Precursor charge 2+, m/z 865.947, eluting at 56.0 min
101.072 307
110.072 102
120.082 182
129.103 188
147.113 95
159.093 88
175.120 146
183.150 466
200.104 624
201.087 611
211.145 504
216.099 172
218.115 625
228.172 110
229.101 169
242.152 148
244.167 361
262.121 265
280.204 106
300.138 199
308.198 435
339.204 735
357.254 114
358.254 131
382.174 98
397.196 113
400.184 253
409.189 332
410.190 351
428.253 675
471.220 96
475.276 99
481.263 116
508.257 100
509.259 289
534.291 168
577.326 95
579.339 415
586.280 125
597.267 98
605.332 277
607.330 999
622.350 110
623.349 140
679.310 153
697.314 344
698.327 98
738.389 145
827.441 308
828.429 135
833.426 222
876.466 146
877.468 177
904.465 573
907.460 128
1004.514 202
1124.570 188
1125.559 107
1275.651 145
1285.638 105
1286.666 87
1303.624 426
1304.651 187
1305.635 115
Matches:
#1 PMAPPLPEAPSSQPLQA (99%)
Intensity explained: 55%
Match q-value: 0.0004
Species: Saccharomyces cerevisiae
Observed mass: 1729.879 Da
Stretches of unproven order: P1-M2, P5-L6, P7-E8, P10-Q13, P14-L15, Q16-A17
What each peak is: {"y2": 218.115, "y4": 428.253, "y8": 827.441, "y11": 1124.570, "b2": 229.101, "b3": 300.138, "b4": 397.196, "b6": 607.330, "b8": 833.426, "b9": 904.465, "b13": 1303.624, "y2-H2O": 200.104, "y2-NH3": 201.087, "b13-H2O": 1285.638, "a6": 579.339, "a9": 876.466, "a13": 1275.651, "internal-PPL": 308.198, "internal-QPL": 339.204, "internal-PSSQ": 400.184, "internal-PPLPE": 534.291, "internal-PPLPEA": 605.332, "Q immonium": 101.072}

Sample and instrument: The sample is from Saccharomyces cerevisiae. Experimental condition: material: mitochondria; genotype: wild type; method: Orbitrap Exploris 480, DDA positive mode. Digestion: trypsin. Which fragmentation method? HCD.